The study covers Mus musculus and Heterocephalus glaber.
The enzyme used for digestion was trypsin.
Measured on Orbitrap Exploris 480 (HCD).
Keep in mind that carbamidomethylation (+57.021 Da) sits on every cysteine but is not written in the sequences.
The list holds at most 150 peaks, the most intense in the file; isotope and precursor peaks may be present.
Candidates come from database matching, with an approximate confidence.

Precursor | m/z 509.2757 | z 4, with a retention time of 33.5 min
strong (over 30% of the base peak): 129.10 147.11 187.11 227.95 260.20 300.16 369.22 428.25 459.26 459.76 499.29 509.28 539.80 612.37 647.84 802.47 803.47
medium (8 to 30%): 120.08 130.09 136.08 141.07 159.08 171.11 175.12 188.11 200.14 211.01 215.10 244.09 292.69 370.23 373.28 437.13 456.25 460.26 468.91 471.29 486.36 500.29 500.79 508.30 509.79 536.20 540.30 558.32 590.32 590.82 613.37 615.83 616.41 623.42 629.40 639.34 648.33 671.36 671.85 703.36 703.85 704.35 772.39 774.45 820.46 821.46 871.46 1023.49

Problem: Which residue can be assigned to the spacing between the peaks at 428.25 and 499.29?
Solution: gap=71.04; residue=alanine (A); residue mass=71.04

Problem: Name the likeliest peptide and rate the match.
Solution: AKLDALQDTGM[Oxidation]NHHLLLK 99%

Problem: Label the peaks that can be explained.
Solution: 129.10: y1-18, 130.09: y1-17, 147.11: y1, 200.14: b2, 260.20: y2, 300.16: internal LDA, 373.28: y3, 428.25: b4, 471.29: a5, 486.36: y4, 499.29: b5, 500.29: b5 isotope, 536.20: internal M[Oxidation]NHH, 539.80: y9(2+), 540.30: y9(2+) isotope, 558.32: y10-64(2+), 590.32: y10(2+), 590.82: y10(2+) isotope, 612.37: b6, 613.37: b6 isotope, 615.83: y11-64(2+), 647.84: y11(2+), 703.36: y12-17(2+)

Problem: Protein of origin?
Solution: Nucleobindin-2 (Nucb2, P81117, Mus musculus), residues 120 to 137.

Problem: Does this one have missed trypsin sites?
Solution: Missed cleavage count: 1; located after K2.

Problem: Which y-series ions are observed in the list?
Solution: y1, y2, y3, y4, y9, y10 and y11.

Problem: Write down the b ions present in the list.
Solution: b2, b4, b5 and b6.